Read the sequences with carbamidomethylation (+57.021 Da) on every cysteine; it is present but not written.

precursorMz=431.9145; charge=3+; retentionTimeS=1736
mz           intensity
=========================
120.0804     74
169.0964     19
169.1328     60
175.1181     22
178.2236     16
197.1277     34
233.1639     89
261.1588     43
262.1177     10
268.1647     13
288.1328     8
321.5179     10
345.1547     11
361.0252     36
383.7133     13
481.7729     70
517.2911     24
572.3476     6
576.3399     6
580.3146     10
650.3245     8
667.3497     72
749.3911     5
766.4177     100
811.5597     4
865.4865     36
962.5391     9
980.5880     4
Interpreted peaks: 175.12: y1; 580.31: y4; 667.35: y5; 766.42: y6; 383.71: y6 2+; 865.49: y7; 962.54: y8; 481.77: y8 2+; 321.52: y8 3+; 517.29: y9 2+; 261.16: b2; 650.32: y5-NH3; 749.39: y6-NH3; 233.16: a2; 169.10: AP internal; 169.13: PV-CO internal; 197.13: PV internal; 268.16: APV internal; 120.08: imm F
First choice: LFAPVVSNYKR
Confidence in the match: 99%
Calculated mass: 1292.7241 Da
Protein: ABC transporter domain protein (MSMEI_3568, I7GA58)
Protein positions: 316-326
Protein's organism: Mycolicibacterium smegmatis
Neutral mass: 1292.722 Da

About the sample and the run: The sample originates from Mycolicibacterium smegmatis. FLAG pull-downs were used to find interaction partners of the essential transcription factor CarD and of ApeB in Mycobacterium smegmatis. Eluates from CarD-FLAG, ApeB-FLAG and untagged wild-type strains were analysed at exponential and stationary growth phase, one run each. Experimental condition: material: cells; genotype: wild type (untagged); time: stationary phase (24 h); medium: Middlebrook 7H9 with 0.2% glycerol and 0.05% Tween 80; extract: anti-FLAG immunoprecipitation eluate. Peptides were produced with trypsin as the protease. Run on Orbitrap Fusion Lumos, fragmented with HCD.